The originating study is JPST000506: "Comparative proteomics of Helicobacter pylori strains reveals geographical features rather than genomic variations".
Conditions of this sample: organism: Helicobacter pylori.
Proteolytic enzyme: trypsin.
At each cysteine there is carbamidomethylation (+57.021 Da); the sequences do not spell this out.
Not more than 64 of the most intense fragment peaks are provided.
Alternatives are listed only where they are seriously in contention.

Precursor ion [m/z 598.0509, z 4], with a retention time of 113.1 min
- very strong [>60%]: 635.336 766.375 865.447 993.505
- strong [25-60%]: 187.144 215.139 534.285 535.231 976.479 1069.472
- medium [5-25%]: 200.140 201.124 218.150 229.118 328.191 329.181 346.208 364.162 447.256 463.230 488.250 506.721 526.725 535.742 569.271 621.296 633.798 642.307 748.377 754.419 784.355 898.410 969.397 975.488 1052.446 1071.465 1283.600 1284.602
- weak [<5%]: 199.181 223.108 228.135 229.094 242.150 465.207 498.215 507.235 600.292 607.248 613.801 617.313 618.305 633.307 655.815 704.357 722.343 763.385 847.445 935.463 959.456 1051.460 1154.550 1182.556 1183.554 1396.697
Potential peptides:
1. ITPEHVASYNNGIQVMTSTQAK (99%)
Modified residues: none; Formula: C102H165N29O35S; Calculated monoisotopic mass: 2388.1744 Da; Precursor mass error: +0.1 ppm; Bond coverage: 11 of 21; Measured neutral mass: 2388.174 Da; Residues whose order the peaks leave open: I1-T2, P3-N11, A21-K22
Interpreted peaks:
* 635.336 = y6
* 766.375 = y7
* 865.447 = y8
* 993.505 = y9
* 187.144 = a2
* 534.285 = y5
* 215.139 = b2
* 976.479 = y9-NH3
* 447.256 = y4
* 642.307 = b12++
* 633.798 = b12-NH3++
* 200.140 = y2-H2O
* 1284.602 = b12 iso1
* 1283.600 = b12
* 748.377 = y7-H2O
* 364.162 = int PEH
* 488.250 = y9-H2O++
* 975.488 = y9-H2O
* 463.230 = int PEHV
* 218.150 = y2
* 346.208 = y3
* 621.296 = int PEHVAS
* 329.181 = y3-NH3
* 201.124 = y2-NH3
* 847.445 = y8-H2O
* 633.307 = b12-H2O++
* 613.801 = b11++
* 1396.697 = b13
* 618.305 = y6-NH3
* 242.150 = int IQ
* 465.207 = int TPEH
* 228.135 = int QV
* 229.094 = int NN